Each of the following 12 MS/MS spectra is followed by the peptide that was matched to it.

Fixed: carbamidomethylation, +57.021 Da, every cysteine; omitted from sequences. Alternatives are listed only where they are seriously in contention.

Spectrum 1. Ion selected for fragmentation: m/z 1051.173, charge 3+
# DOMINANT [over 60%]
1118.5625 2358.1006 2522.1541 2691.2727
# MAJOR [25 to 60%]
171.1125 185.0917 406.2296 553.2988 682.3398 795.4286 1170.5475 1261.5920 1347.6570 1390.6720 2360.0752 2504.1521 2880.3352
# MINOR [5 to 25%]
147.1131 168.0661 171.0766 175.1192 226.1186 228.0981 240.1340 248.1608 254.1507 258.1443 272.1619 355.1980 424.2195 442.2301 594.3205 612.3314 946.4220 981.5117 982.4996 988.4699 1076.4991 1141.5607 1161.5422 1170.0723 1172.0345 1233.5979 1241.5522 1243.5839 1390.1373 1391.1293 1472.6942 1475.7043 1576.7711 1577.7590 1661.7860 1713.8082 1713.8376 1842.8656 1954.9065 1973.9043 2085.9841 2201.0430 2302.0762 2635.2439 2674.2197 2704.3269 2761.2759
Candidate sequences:
#1 VATTSGLYGTNLMEHTEIDHWLEFSATK: almost certain, 99%
Marked peaks: 147.11 is y1, 171.11 is b2, 240.13 is int. SGL-H2O, 248.16 is y2, 254.15 is b3-H2O, 258.14 is int. SGL, 272.16 is b3, 355.20 is b4-H2O, 406.23 is y4, 442.23 is b5-H2O, 553.30 is y5, 612.33 is b7-H2O, 682.34 is y6, 795.43 is y7, 981.51 is y8, 1118.56 is y9, 1170.55 is b21-NH3++, 1233.60 is y10, 1261.59 is y21++, 1390.14 is y24++, 1475.70 is y12, 1576.77 is y13, 1713.84 is y14, 1842.87 is y15, 1973.90 is y16, 2201.04 is y18, 2302.08 is y19, 2504.15 is y21-H2O, 2522.15 is y21, 2635.24 is y22, 2674.22 is y23-H2O, 2761.28 is y24-H2O, 2880.34 is y25

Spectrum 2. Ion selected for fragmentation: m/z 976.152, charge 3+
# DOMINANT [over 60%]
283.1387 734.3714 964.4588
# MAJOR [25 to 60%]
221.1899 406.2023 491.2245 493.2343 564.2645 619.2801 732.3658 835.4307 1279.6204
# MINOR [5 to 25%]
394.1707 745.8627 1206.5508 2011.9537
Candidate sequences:
#1 (-17.03)-QPPGQQLDEFLQLAVDTVETGLASGSSR: highly likely, 90%
Marked peaks: 283.14 is int. PGQ, 406.20 is y4, 491.22 is b5, 493.23 is y5, 564.26 is y6, 619.28 is b6, 732.37 is b7, 734.37 is y8, 835.43 is y9, 964.46 is y10, 1279.62 is y13

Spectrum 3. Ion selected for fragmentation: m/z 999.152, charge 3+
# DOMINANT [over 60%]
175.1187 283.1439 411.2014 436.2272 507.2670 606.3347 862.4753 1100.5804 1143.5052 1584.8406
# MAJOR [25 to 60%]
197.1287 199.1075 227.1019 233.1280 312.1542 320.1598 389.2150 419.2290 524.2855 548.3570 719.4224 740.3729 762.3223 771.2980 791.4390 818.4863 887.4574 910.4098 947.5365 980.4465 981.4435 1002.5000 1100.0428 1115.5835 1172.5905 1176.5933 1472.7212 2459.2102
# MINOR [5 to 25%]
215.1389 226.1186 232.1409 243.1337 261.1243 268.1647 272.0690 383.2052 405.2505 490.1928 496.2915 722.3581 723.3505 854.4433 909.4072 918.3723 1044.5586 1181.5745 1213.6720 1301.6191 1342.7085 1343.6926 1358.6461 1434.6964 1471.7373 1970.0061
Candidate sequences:
#1 YFPEPYNDSNAILEEITHAQDLFLR: almost certain, 99%
Marked peaks: 175.12 is y1, 283.14 is a2, 490.19 is int. PYND, 548.36 is y4, 791.44 is y6, 862.48 is y7, 1100.04 is y19++, 1100.58 is y9, 1172.59 is y20-H2O++, 1181.57 is y20++, 1213.67 is y10, 1342.71 is y11, 1471.74 is y12, 1584.84 is y13, 1970.01 is y17, 2459.21 is y21

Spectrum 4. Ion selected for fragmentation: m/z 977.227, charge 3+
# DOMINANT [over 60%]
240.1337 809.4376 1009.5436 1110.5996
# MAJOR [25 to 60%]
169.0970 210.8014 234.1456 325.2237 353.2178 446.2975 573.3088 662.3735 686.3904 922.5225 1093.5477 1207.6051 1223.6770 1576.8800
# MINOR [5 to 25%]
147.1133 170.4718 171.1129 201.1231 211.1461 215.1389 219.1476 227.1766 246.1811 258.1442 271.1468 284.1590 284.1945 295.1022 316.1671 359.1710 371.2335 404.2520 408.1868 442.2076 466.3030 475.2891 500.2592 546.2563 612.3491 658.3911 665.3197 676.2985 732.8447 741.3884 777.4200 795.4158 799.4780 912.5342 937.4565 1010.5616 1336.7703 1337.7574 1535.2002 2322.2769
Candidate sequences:
#1 LAMLSGILLGNGTLPAAILTSLFTDSLVK: almost certain, 99%
Marked peaks: 147.11 is y1, 169.10 is int. PA, 171.11 is int. GI, 201.12 is int. LS, 211.15 is int. LP, 215.14 is y4-NH3++, 227.18 is int. IL, 240.13 is int. PAA, 246.18 is y2, 258.14 is int. LSG, 284.19 is int. GIL, 316.17 is b3, 353.22 is int. LPAA, 446.30 is y4, 466.30 is int. PAAIL, 573.31 is b6, 612.35 is y11++, 658.39 is a7, 662.37 is y6, 686.39 is b7, 799.48 is b8, 809.44 is y7, 922.52 is y8, 1009.54 is y9, 1110.60 is y10, 1223.68 is y11, 1336.77 is y12, 1337.76 is b14-NH3, 1576.88 is b17-NH3

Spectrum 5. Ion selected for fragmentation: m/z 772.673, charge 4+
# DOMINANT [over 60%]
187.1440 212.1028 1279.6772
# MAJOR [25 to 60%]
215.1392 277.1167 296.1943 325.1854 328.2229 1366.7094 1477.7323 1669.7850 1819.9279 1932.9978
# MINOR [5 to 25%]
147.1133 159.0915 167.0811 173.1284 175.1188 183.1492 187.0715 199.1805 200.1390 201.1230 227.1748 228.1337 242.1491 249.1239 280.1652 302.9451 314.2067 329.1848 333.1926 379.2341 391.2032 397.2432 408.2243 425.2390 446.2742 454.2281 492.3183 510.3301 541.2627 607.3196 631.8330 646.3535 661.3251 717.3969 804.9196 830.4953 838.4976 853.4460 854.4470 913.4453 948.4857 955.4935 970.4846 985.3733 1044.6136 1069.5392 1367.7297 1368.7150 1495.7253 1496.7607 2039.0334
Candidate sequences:
#1 TILLSIQSLLGEPNIESPLNTHAAELWK: almost certain, 99%
Marked peaks: 147.11 is y1, 159.09 is Imm-W, 173.13 is int. LS-CO, 187.07 is int. GE, 187.14 is a2, 199.18 is int. IL-CO, 200.14 is int. NI-CO, 201.12 is int. LS, 212.10 is int. PN, 215.14 is b2, 227.17 is int. IL, 228.13 is int. NI, 242.15 is int. IQ, 296.19 is int. LLS-H2O, 314.21 is int. LLS, 325.19 is int. PNI, 328.22 is b3, 333.19 is y2, 446.27 is y3, 454.23 is int. EPNI, 510.33 is b5-H2O, 541.26 is int. PNIES, 607.32 is y16+++, 631.83 is y11-NH3++, 646.35 is y5, 717.40 is y6, 804.92 is y14++, 838.50 is b8-H2O, 854.45 is y7, 955.49 is y8, 1069.54 is y9, 1279.68 is y11, 1366.71 is y12, 1477.73 is y13-H2O, 1495.73 is y13, 1819.93 is y16

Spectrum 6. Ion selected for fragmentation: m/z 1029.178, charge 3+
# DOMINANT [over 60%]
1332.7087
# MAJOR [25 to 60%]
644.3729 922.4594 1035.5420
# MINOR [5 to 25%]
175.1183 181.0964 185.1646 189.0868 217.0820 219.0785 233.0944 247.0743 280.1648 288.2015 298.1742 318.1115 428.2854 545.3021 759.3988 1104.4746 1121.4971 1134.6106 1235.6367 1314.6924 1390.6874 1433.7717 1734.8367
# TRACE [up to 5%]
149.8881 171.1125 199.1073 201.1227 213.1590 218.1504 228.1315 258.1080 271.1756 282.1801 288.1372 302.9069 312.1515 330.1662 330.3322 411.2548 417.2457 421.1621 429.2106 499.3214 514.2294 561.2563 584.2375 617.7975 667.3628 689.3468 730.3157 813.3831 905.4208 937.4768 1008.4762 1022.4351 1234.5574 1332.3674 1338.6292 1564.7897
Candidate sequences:
#1 SELSSNFEQVIVGMMTPTVLYDVQELR: almost certain, 99%
Marked peaks: 171.11 is int. TP-CO, 175.12 is y1, 181.10 is int. TP-H2O, 185.16 is int. VI-CO, 189.09 is a2, 199.11 is int. TP, 201.12 is int. LS, 213.16 is int. VI, 217.08 is b2, 228.13 is int. QV, 233.09 is int. MT, 258.11 is int. EQ, 271.18 is y2-NH3, 280.16 is int. PTV-H2O, 288.14 is int. VGM, 288.20 is y2, 298.17 is int. PTV, 312.15 is b3-H2O, 330.17 is b3, 417.25 is y3, 545.30 is y4, 644.37 is y5, 689.35 is int. PTVLYD, 759.40 is y6, 905.42 is y7-NH3, 922.46 is y7, 1022.44 is b9, 1035.54 is y8, 1104.47 is b10-NH3, 1121.50 is b10, 1134.61 is y9, 1314.69 is y11-H2O, 1332.71 is y11, 1390.69 is b13, 1433.77 is y12, 1564.79 is y13, 1734.84 is y15-H2O

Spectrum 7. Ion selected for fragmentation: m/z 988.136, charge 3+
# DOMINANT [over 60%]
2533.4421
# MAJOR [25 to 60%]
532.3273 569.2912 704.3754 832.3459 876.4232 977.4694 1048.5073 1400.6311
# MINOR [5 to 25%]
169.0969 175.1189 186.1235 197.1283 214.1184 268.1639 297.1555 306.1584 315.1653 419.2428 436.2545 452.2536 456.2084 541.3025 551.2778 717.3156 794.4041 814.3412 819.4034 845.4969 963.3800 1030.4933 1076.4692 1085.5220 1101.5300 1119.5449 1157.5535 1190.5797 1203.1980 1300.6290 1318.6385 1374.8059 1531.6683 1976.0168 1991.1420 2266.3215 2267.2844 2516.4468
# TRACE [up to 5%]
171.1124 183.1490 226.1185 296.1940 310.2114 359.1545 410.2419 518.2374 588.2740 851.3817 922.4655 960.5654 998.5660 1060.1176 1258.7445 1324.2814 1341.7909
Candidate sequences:
#1 VGDSPIPGAGAYAEDMIGAAAATGDGDILMR: almost certain, 99%
Marked peaks: 171.11 is int. IG, 175.12 is y1, 214.12 is int. AAA, 226.12 is int. PGA, 268.16 is int. IPG, 306.16 is y2, 315.17 is int. AAAT, 359.15 is b4, 419.24 is y3, 436.25 is int. PIPGA, 456.21 is b5, 532.33 is y4, 551.28 is b6-H2O, 569.29 is b6, 704.38 is y6, 794.40 is b9, 819.40 is y7, 876.42 is y8, 922.47 is b11, 977.47 is y9, 1030.49 is y10-H2O, 1048.51 is y10, 1085.52 is b12, 1101.53 is y11-H2O, 1119.54 is y11, 1190.58 is y12, 1300.63 is y14-H2O, 1318.64 is y14, 1400.63 is b15, 1531.67 is b16

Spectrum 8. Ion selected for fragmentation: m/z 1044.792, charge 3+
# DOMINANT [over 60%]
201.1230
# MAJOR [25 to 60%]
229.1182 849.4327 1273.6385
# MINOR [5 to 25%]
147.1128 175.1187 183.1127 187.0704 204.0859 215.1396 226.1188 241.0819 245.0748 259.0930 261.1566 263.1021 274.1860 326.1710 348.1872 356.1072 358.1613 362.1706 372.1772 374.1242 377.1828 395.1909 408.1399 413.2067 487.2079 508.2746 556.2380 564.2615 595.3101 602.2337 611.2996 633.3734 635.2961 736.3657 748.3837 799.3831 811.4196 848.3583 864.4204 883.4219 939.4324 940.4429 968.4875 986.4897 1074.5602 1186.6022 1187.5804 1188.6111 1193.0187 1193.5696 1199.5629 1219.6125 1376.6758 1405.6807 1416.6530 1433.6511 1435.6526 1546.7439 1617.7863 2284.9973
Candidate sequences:
#1 DLEEDFVYEDMEALCSSLHTLATDSNK: almost certain, 99%
Marked peaks: 147.11 is y1, 201.12 is a2, 215.14 is int. TL, 229.12 is b2, 241.08 is int. EE-H2O, 245.07 is int. ED, 259.09 is int. EE, 261.16 is y2, 263.10 is int. DF, 348.19 is y3, 358.16 is b3, 362.17 is int. DFV, 372.18 is int. LEE, 408.14 is int. YED, 487.21 is b4, 564.26 is y5, 602.23 is b5, 635.30 is y6, 748.38 is y7, 848.36 is b7, 849.43 is y8, 939.43 is y17++, 968.49 is y9-H2O, 986.49 is y9, 1186.60 is y11, 1193.02 is b20++, 1273.64 is y12, 1416.65 is y13-NH3, 1433.65 is y13, 1546.74 is y14, 1617.79 is y15, 2285.00 is y20

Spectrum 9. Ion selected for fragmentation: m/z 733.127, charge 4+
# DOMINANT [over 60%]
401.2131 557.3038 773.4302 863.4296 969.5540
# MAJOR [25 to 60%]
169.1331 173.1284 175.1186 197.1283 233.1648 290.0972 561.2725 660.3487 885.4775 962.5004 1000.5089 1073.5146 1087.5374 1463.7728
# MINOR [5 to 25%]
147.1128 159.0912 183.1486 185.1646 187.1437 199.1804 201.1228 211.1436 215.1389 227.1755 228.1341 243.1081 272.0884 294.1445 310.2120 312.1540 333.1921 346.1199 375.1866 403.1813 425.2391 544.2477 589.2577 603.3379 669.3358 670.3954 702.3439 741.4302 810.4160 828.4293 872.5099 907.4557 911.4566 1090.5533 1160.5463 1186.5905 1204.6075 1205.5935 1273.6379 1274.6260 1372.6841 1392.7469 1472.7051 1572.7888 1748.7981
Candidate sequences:
#1 SSDLWSLNKEDKSEEIVPVLVNNWK: almost certain, 99%
Marked peaks: 147.11 is y1, 159.09 is Imm-W, 272.09 is b3-H2O, 290.10 is b3, 310.21 is int. IVP, 333.19 is y2, 375.19 is a4, 403.18 is b4, 544.25 is y4-NH3, 561.27 is y4, 589.26 is b5, 660.35 is y5, 702.34 is b12++, 773.43 is y6, 828.43 is b22+++, 872.51 is y7, 885.48 is y15++, 969.55 is y8, 1160.55 is b10, 1472.71 is b13-H2O, 1748.80 is b15

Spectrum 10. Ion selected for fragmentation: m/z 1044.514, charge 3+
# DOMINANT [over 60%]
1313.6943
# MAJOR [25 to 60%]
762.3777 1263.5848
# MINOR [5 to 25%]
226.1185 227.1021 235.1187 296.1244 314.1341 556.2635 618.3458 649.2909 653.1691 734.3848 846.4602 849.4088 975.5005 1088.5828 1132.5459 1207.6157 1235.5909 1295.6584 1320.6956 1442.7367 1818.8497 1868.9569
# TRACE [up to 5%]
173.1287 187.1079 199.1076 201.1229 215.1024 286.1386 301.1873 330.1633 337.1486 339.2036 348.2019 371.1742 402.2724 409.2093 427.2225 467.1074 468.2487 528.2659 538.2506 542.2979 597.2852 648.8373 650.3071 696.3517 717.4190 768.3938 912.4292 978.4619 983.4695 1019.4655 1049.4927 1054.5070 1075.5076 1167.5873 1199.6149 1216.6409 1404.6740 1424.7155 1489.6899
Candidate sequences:
#1 DVAEPHIPCLMPESLEPQIEEVSEAALK: almost certain, 99%
Marked peaks: 173.13 is int. SL-CO, 187.11 is a2, 199.11 is int. EP-CO, 201.12 is int. SL, 215.10 is b2, 226.12 is int. PQ, 227.10 is int. EP, 235.12 is int. PH, 286.14 is b3, 296.12 is int. PES-H2O, 314.13 is int. PES, 330.16 is int. ESL, 339.20 is int. PQI, 348.20 is int. PHI, 371.17 is int. IPC, 402.27 is y4, 468.25 is int. LEPQ, 556.26 is int. PESLE, 597.29 is int. PQIEE, 618.35 is y6, 648.84 is y12-NH3++, 649.29 is b6, 696.35 is int. PQIEEV, 717.42 is y7, 734.38 is a7, 762.38 is b7, 846.46 is y8, 975.50 is y9, 1019.47 is b9, 1088.58 is y10, 1132.55 is b10, 1199.61 is y11-NH3, 1216.64 is y11, 1235.59 is a11, 1263.58 is b11, 1313.69 is y12, 1424.72 is y13-H2O, 1442.74 is y13, 1489.69 is b13, 1818.85 is b16, 1868.96 is y17

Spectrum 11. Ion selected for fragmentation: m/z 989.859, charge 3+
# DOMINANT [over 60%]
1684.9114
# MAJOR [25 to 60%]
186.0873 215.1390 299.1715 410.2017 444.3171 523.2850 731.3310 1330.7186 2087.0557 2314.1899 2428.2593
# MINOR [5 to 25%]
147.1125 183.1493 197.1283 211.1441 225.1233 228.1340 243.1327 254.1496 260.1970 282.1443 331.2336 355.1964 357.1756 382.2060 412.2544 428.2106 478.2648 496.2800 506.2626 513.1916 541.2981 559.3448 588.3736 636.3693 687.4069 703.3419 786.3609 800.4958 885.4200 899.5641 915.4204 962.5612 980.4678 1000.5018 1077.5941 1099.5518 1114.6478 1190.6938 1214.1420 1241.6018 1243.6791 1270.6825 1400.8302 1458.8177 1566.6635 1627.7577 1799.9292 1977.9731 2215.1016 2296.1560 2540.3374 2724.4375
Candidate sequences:
#1 EIGQLIVQSAEDPEKSESQVIQDIALK: almost certain, 99%
Marked peaks: 147.11 is y1, 186.09 is int. GQ, 215.14 is a2, 225.12 is b2-H2O, 228.13 is int. VQ, 243.13 is b2, 260.20 is y2, 282.14 is b3-H2O, 299.17 is int. IGQ, 331.23 is y3, 355.20 is int. PEK, 357.18 is int. IQD, 410.20 is b4-H2O, 412.25 is int. IGQL, 428.21 is b4, 444.32 is y4, 523.29 is b5-H2O, 541.30 is b5, 559.34 is y5, 636.37 is b6-H2O, 687.41 is y6, 800.50 is y7, 899.56 is y8, 1000.50 is y18++, 1099.55 is y20-NH3++, 1114.65 is y10, 1214.14 is y22++, 1243.68 is y11, 1270.68 is y23++, 1330.72 is y12, 1458.82 is y13, 1684.91 is y15, 1799.93 is y16, 2087.06 is y19, 2215.10 is y20, 2296.16 is y21-H2O, 2314.19 is y21, 2540.34 is y23

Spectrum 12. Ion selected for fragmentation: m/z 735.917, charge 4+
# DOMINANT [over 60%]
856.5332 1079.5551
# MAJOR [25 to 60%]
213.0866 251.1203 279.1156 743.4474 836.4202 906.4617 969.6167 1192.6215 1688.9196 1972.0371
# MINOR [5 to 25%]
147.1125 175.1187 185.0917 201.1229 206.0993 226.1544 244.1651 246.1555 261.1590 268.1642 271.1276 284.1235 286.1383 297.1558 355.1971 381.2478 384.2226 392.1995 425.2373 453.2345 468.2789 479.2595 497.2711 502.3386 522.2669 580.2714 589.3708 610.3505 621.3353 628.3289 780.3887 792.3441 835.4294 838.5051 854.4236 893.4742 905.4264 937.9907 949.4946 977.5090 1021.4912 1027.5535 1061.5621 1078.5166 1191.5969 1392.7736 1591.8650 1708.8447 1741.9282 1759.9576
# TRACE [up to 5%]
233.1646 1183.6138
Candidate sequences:
#1 KLFISPGLLPDAPAQSLLPKPEPEGTPK: almost certain, 99%
Marked peaks: 147.11 is y1, 185.09 is int. SP, 201.12 is int. IS, 213.09 is int. PD, 226.15 is y2-H2O, 233.16 is int. LF-CO, 244.17 is y2, 261.16 is int. LF, 268.16 is int. PGL, 284.12 is int. PDA, 297.16 is int. PAQ, 355.20 is int. KPE, 381.25 is int. PGLL, 384.22 is y4-H2O, 497.27 is int. PAQSL, 502.34 is b4, 580.27 is int. PDAPAQ, 589.37 is b5, 628.33 is y6, 743.45 is b7, 836.42 is y8-H2O, 854.42 is y8, 856.53 is b8, 937.99 is y18++, 969.62 is b9, 977.51 is y19-H2O++, 1061.56 is y10-H2O, 1392.77 is y13, 1591.87 is y15, 1688.92 is y16, 1759.96 is y17, 1972.04 is y19

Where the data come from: Species: Cricetulus griseus. The proteins were cleaved with trypsin. Analysis was carried out on Q Exactive HF. These are deconvoluted peaks, so an ion of higher charge, the precursor included, can appear at its 1+ m/z.